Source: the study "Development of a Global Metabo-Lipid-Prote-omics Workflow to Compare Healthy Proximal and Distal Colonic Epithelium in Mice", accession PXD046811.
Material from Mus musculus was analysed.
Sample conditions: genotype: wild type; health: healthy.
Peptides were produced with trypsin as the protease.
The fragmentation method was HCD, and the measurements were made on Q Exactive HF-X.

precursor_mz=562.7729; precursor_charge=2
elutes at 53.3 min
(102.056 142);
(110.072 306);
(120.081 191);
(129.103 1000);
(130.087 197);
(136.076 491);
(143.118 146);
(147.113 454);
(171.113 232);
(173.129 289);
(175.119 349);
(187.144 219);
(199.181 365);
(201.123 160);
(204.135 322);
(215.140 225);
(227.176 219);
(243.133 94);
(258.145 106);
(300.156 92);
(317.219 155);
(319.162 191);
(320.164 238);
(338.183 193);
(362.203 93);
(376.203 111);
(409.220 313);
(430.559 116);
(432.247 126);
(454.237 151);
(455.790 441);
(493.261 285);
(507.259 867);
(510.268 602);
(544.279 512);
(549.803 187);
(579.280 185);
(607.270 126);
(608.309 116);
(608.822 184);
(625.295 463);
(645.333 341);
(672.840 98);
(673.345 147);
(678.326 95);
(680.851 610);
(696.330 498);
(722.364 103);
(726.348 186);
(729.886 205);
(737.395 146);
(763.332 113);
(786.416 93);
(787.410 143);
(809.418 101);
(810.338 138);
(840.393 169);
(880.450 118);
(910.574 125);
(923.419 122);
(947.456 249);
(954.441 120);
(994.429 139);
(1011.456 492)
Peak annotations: 147.11 is y1 +K | 317.22 is y3 +GL | 432.25 is y4 +D | 579.28 is y5 +M[Oxidation] | 726.35 is y6 +F | 840.39 is y7 +N | 954.44 is y8 +N | 1011.46 is y9 +G | 171.11 is b2 +IG | 129.10 is y1-H2O | 130.09 is y1-NH3 | 947.46 is y9-CH4SO | 994.43 is y9-NH3 | 143.12 is a2 | 120.08 is imm F
Proposed peptides:
  IGNNFM[Oxidation]DGLK [99%]
Modifications: oxidation on M6
Monoisotopic mass: 1123.5332 Da
Precursor mass error: -1.7 ppm
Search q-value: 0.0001
Source protein: Calponin-1 (Cnn1, Q08091)
Organism: Mus musculus
Residues whose order the peaks leave open: G8-L9